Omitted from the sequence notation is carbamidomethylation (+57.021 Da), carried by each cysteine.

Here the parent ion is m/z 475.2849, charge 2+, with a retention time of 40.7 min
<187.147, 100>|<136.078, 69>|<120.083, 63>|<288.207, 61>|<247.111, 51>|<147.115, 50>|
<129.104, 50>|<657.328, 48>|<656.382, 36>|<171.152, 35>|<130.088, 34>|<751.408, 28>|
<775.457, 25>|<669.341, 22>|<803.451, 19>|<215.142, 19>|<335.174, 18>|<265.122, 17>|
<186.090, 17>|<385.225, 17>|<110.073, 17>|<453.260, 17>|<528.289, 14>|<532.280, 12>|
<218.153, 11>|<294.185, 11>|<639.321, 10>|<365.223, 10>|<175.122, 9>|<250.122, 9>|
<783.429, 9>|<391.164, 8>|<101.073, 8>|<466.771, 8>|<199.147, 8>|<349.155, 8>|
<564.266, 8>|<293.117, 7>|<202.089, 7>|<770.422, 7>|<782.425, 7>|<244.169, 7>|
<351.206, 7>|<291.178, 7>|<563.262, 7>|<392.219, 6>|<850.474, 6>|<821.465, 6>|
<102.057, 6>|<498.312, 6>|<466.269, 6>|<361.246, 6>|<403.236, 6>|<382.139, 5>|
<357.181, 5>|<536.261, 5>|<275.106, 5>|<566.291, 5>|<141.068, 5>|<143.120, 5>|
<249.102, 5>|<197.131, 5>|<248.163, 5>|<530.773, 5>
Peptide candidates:
1. RIDITGFK (99%)
Mods: none; Calculated mass: 948.5393 Da; Error: +16.8 ppm; Intensity explained: 30%; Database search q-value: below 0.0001; Protein's organism: Carnobacterium divergens; Precursor neutral mass: 948.555 Da; Residues the ladder does not order: R1-D3
Ions assigned: 120.083 is F immonium, 129.104 is y1-H2O, 130.088 is y1-NH3, 147.115 is y1, 291.178 is b5-H2O²⁺, 294.185 is y2, 351.206 is y3, 385.225 is b3, 466.771 is precursor-NH3²⁺, 498.312 is b4, 656.382 is b6, 775.457 is a7, 803.451 is b7
Probably mixed in: EYANYLHEDLR/3 at m/z 474.90, with 175.122 is y1, 288.207 is y2, 293.117 is b2, 403.236 is y3, 532.280 is y4, 669.341 is y5, 782.425 is y6

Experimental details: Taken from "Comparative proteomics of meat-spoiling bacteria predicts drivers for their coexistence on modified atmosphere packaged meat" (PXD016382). The sample: material: bacterial cells; medium: meat simulation medium; time: exponential growth phase. Proteolysis was carried out with trypsin. Instrument: Q Exactive HF-X; fragmentation: HCD.